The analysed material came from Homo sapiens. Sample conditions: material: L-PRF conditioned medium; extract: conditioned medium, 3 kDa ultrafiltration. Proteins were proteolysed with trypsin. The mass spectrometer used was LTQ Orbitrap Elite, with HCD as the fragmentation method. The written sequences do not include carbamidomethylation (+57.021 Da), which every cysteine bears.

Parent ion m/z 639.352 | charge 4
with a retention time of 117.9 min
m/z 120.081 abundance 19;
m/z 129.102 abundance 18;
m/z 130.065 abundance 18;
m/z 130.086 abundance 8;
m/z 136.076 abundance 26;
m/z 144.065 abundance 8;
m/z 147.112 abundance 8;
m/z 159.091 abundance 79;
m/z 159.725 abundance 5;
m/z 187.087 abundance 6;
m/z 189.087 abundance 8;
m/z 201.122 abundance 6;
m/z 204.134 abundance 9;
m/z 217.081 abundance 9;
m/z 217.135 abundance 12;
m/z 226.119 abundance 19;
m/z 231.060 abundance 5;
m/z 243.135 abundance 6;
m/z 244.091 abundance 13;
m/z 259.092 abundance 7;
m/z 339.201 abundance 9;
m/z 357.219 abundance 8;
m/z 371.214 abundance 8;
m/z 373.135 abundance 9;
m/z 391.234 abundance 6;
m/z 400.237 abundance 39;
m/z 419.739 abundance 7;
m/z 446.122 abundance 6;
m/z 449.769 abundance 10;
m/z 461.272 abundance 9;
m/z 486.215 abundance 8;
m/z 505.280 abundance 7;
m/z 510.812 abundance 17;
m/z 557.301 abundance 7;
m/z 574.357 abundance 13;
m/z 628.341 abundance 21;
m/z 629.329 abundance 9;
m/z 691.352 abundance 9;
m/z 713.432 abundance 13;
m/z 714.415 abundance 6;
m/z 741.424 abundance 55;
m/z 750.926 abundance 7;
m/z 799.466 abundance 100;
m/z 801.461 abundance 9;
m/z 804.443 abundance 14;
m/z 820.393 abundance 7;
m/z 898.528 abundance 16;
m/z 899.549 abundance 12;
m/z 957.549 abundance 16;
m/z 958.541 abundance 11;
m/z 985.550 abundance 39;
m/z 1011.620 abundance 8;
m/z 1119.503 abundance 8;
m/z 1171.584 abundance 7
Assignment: DTIARALPFWNEEIVPQIKEGK
Reliability: probable
Other candidates: none
Elemental formula: C117H184N30O34
Theoretical neutral mass: 2553.3591 Da
Bonds covered: 13 of 21
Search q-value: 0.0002
Precursor neutral mass: 2553.379 Da
Order not fixed by the main ion series: D1-T2, I3-R5, W10-E13, P16-Q17, K19-E20
Assigned peaks:
m/z 120.081 abundance 19 ion immonium F;
m/z 129.102 abundance 18 ion y1-H2O+;
m/z 130.065 abundance 18 ion ?;
m/z 130.086 abundance 8 ion y1-NH3+;
m/z 136.076 abundance 26 ion ?;
m/z 144.065 abundance 8 ion ?;
m/z 147.112 abundance 8 ion y1+;
m/z 159.091 abundance 79 ion immonium W;
m/z 159.725 abundance 5 ion ?;
m/z 187.087 abundance 6 ion ?;
m/z 189.087 abundance 8 ion a2+;
m/z 201.122 abundance 6 ion ?;
m/z 204.134 abundance 9 ion y2+;
m/z 217.081 abundance 9 ion b2+;
m/z 217.135 abundance 12 ion ?;
m/z 226.119 abundance 19 ion PQ internal;
m/z 231.060 abundance 5 ion ?;
m/z 243.135 abundance 6 ion EI internal;
m/z 244.091 abundance 13 ion NE internal;
m/z 259.092 abundance 7 ion EE internal;
m/z 339.201 abundance 9 ion PQI internal;
m/z 357.219 abundance 8 ion ?;
m/z 371.214 abundance 8 ion b7++;
m/z 373.135 abundance 9 ion NEE internal;
m/z 391.234 abundance 6 ion y7-H2O++;
m/z 400.237 abundance 39 ion y7++;
m/z 419.739 abundance 7 ion b8++;
m/z 446.122 abundance 6 ion ?;
m/z 449.769 abundance 10 ion y8++;
m/z 461.272 abundance 9 ion y4+;
m/z 486.215 abundance 8 ion NEEI internal;
m/z 505.280 abundance 7 ion ?;
m/z 510.812 abundance 17 ion ?;
m/z 557.301 abundance 7 ion b5+;
m/z 574.357 abundance 13 ion y5+;
m/z 628.341 abundance 21 ion b6+;
m/z 629.329 abundance 9 ion ?;
m/z 691.352 abundance 9 ion ?;
m/z 713.432 abundance 13 ion a7+;
m/z 714.415 abundance 6 ion ?;
m/z 741.424 abundance 55 ion b7+;
m/z 750.926 abundance 7 ion ?;
m/z 799.466 abundance 100 ion y7+;
m/z 801.461 abundance 9 ion ?;
m/z 804.443 abundance 14 ion ?;
m/z 820.393 abundance 7 ion b14-NH3++;
m/z 898.528 abundance 16 ion y8+;
m/z 899.549 abundance 12 ion ?;
m/z 957.549 abundance 16 ion a9+;
m/z 958.541 abundance 11 ion ?;
m/z 985.550 abundance 39 ion b9+;
m/z 1011.620 abundance 8 ion y9+;
m/z 1119.503 abundance 8 ion ?;
m/z 1171.584 abundance 7 ion ?